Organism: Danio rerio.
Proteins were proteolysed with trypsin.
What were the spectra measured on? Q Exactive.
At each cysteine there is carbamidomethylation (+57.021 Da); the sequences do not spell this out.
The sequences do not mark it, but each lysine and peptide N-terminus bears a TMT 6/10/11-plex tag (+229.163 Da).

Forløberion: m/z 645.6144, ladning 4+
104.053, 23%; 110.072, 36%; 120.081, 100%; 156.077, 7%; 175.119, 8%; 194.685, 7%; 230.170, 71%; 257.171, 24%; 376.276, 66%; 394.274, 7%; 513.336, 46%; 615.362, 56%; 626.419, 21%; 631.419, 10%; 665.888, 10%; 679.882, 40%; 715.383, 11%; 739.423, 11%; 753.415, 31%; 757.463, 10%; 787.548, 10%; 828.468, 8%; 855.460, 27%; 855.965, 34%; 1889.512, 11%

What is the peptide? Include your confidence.
SIKPETDEFFGLMLHK - firm

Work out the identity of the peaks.
376.276 (y_1+), 513.336 (y_2+), 257.171 (y_2++), 626.419 (y_3+), 757.463 (y_4+), 787.548 (b_3+), 394.274 (b_3++), 615.362 (b_7++), 679.882 (b_8++), 753.415 (b_9++), 855.460 (b_11++), 104.053 (imm. M), 110.072 (imm. H), 120.081 (imm. F), 230.170 (tag ion), 855.965 (b_11++ M+1)